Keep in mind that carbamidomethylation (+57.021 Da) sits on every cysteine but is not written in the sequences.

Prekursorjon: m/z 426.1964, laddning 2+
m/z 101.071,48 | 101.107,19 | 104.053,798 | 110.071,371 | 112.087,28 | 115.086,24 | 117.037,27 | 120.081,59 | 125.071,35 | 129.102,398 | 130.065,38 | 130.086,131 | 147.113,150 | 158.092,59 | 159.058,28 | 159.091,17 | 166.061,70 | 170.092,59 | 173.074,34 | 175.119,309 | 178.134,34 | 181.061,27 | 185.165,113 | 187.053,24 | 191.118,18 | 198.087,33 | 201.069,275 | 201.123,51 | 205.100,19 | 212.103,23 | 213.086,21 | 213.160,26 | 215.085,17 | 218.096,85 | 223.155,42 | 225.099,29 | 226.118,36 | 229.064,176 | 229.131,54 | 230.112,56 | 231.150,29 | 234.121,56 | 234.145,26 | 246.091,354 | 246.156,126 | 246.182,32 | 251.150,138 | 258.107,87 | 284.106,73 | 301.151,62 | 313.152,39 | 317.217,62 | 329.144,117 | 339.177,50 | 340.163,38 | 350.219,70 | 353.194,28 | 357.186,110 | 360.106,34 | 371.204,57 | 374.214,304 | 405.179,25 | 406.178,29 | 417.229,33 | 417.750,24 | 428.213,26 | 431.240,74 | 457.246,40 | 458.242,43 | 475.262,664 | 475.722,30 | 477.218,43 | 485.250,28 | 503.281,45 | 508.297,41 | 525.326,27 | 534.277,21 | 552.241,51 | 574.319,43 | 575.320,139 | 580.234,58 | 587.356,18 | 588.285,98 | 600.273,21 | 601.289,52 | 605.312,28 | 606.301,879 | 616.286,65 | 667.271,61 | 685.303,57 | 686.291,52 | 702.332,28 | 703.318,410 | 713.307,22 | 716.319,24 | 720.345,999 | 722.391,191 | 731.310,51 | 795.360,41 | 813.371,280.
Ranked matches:
  MNMTQAR [near certain, 99%]
Modified residues: none; Chemical formula: C32H58N12O11S2; Precursor error: -0.8 ppm; Matched intensity: 53%; Measured neutral mass: 850.378 Da
Explained peaks:
y6: 720.345
y5: 606.301
imm(M): 104.053
y4: 475.262
y6-NH3: 703.318
b2: 246.091
y1: 175.119
y3: 374.214
b2-NH3: 229.064
y2: 246.156
y3-NH3: 357.186
a2: 218.096
internal TQA: 301.151
y1-NH3: 158.092
internal TQ: 230.112
y2-NH3: 229.131
imm(Q): 101.071
y4-H2O: 457.246
b3-NH3: 360.106
y6-H2O: 702.332
imm(R-NH3): 112.087
internal TQ-H2O: 212.103

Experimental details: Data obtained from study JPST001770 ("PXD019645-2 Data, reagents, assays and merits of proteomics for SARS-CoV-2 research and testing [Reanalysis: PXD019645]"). Digestion was done with trypsin. These spectra were measured on Orbitrap Fusion Lumos.